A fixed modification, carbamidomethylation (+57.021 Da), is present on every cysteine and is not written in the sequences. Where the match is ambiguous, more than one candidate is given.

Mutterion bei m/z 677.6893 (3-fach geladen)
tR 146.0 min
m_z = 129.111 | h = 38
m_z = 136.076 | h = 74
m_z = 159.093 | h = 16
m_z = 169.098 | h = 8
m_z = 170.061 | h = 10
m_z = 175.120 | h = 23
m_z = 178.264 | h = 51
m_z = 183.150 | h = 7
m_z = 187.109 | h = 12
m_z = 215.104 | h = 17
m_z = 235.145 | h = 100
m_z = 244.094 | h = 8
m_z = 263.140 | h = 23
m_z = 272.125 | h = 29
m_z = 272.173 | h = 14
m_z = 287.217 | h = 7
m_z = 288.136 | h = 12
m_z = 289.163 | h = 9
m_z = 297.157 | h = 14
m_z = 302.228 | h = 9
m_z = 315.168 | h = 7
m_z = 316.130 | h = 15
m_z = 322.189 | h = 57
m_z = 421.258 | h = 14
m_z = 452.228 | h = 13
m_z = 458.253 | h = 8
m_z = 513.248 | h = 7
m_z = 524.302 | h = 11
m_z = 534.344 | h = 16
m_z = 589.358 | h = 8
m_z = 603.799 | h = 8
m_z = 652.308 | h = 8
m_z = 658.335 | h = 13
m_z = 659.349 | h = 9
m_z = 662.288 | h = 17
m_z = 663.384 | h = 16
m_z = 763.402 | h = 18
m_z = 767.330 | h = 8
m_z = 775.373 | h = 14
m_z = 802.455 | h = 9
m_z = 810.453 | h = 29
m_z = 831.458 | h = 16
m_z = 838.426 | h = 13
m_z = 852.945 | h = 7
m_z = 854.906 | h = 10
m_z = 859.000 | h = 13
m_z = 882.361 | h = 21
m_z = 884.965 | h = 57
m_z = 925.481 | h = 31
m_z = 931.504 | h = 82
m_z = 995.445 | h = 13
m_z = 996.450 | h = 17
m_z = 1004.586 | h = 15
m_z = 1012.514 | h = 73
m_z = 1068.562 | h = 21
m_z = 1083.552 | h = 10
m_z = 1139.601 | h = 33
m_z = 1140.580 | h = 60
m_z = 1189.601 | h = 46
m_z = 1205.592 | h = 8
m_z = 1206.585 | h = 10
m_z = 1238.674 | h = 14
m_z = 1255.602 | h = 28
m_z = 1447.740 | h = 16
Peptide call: YVSGVTWVAHPGNIIDFR
Chance of being right: 99%
Other candidates: none
Modifications: none; Elemental formula: C95H139N25O25; Theoretical neutral mass: 2030.0374 Da; From protein: Hypothetical conserved protein (RHE_CH03984, Q2K358); Protein positions: 100-117; Observed mass: 2030.046 Da
Peak labels:
* 136.08 = Imm-Y
* 159.09 = Imm-W
* 169.10 = int VS-H2O
* 175.12 = y1
* 187.11 = int VS
* 235.15 = a2
* 263.14 = b2
* 288.14 = int TW
* 322.19 = y2
* 663.38 = y5
* 763.40 = y13²⁺
* 884.97 = y16²⁺
* 931.50 = y8
* 1068.56 = y9
* 1139.60 = y10
* 1238.67 = y11
Further peaks fit a co-eluting peptide: TTEIASGYPLLDDAEGYGR/3 at m/z 676.66, with y4 452.23, y6 652.31, y8 882.36, y9 995.45, y11 1205.59

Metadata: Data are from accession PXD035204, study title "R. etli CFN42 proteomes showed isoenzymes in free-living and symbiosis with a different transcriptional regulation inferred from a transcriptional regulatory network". The analysed material came from Rhizobium etli CFN 42. Conditions of this sample: strain: CFN42; material: bacteroids from root nodules; setting: symbiosis with Phaseolus vulgaris; time: 18 days post-inoculation. Proteins were proteolysed with trypsin. Fragmentation: HCD; instrument: LTQ.